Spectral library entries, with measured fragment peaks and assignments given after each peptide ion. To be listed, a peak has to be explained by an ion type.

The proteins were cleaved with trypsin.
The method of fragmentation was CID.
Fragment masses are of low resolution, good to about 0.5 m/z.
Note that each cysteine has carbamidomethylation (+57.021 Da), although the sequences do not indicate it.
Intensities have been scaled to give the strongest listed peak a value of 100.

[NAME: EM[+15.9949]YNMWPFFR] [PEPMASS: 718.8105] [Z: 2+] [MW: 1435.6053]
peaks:
322.06;2.0[y2] 468.97;3.5[y3] 536.02;7.4[b4-H2O]
566.09;100.0[y4] 567.06;40.6[y4+i] 666.96;41.8[b5-H2O]
667.95;17.3[b5-H2O+i] 685.01;5.6[b5] 685.89;2.9[b5+i]
752.14;27.3[y5] 753.19;12.6[y5+i] 852.95;28.6[b6-H2O]
854.03;16.7[b6-H2O+i] 871.02;9.5[b6] 883.12;2.2[y6]
Match probability: 0.98

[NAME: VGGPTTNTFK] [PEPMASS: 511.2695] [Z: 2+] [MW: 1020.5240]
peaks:
146.99;1.8[y1] 157.06;7.9[b2] 214.04;9.5[b3]
294.10;8.2[y2] 347.23;19.4[y6-H2O(2+)] 356.16;2.7[y6(2+)]
394.05;6.3[b5-H2O] 404.73;86.2[y7(2+)] 412.01;4.4[b5]
433.03;100.0[y8(2+)] 452.72;17.9[y9-H2O(2+)] 461.70;32.0[y9(2+)]
491.14;3.4[y4-H2O] 492.09;6.5[y4-NH3] 502.24;79.0[parent-H2O(2+)]
610.13;17.9[y5] 611.04;5.1[y5+i] 693.16;2.7[y6-H2O]
710.06;2.8[b8-H2O] 711.04;11.2[y6 or b8-NH3] 808.12;21.3[y7]
809.12;10.9[y7+i] 857.23;3.2[b9-H2O] 865.18;35.6[y8]
866.14;12.4[y8+i] 875.14;3.4[b9] 922.13;34.9[y9]
923.12;16.9[y9+i]
Match probability: 0.99